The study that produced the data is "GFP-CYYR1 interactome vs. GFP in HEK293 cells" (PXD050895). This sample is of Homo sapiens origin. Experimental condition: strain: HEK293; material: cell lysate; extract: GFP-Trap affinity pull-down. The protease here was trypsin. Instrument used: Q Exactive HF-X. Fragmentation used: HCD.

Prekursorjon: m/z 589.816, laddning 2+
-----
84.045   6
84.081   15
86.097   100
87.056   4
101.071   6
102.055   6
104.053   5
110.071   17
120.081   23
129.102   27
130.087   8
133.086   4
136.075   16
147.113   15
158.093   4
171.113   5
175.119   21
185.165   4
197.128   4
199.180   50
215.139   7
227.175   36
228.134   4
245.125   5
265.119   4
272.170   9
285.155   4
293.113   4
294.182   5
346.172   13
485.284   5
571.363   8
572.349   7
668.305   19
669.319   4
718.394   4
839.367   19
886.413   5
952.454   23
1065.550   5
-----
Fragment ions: y1 = 147.113; y6 = 668.305; y8 = 839.367; y9 = 952.454; b2 = 227.175; y1-H2O = 129.102; y1-NH3 = 130.087; a2 = 199.180; IG internal = 171.113; TY internal = 265.119; IGN internal = 285.155; Imm-K-NH3 = 84.081; Imm-L/I = 86.097; Imm-N = 87.056; Imm-Y = 136.075
Possible sequences:
1) ILIGNPGCTYK, 0.99
Modified residues: none | Formula: C53H87N13O15S | Calculated mass: 1177.6165 Da | Backbone bonds with an ion: 4 of 10 | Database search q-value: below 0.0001 | Protein match: Alpha-ketoglutarate-dependent dioxygenase FTO (FTO, Q9C0B1) | Protein positions: 97-107 | Organism: Homo sapiens | Precursor neutral mass: 1177.617 Da